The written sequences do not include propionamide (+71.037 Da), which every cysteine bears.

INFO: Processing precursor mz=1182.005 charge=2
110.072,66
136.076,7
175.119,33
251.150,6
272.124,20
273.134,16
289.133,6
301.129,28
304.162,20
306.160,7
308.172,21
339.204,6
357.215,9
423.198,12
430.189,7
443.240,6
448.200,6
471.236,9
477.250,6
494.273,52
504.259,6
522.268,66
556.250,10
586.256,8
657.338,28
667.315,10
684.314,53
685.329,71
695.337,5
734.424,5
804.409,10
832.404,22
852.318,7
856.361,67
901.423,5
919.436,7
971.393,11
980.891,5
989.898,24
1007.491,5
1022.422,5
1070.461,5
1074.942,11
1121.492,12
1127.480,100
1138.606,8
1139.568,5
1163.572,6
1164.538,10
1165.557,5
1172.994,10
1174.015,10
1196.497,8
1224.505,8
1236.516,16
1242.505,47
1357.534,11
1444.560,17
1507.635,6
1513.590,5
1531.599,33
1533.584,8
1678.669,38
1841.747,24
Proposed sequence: VDGLHYFSSDN(deam)GVDGDQSYMR
Certainty: 0.99
Mods: deamidation on N11; Theoretical neutral mass: 2361.9808 Da; Share of listed intensity explained: 87%; Bond coverage: 17 of 20; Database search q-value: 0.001; Precursor neutral mass: 2361.995 Da
Peak identities: 110.072 imm. H, 136.076 imm. Y, 175.119 y1, 251.150 internal-LH, 272.124 b3, 273.134 internal-HY-CO, 289.133 y2-NH3, 301.129 internal-HY, 306.160 y2, 308.172 internal-GLH, 423.198 internal-DGLH, 448.200 internal-HYF, 471.236 internal-GLHY, 494.273 a5, 504.259 b5-H2O, 522.268 b5, 556.250 y4, 657.338 a6, 667.315 b6-H2O, 684.314 y5, 685.329 b6, 804.409 a7, 832.404 b7, 856.361 y7, 901.423 b8-H2O, 919.436 b8, 971.393 y8, 980.891 y17-H2O^2+, 989.898 y17^2+, 1070.461 y9, 1074.942 y19^2+, 1121.492 b10, 1127.480 y10, 1172.994 precursor-H2O^2+, 1224.505 y11-H2O, 1236.516 b11, 1242.505 y11, 1357.534 y12, 1444.560 y13, 1507.635 b14, 1513.590 y14-H2O, 1531.599 y14, 1678.669 y15, 1841.747 y16

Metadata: Cleavage enzyme: trypsin. The instrument was Q Exactive.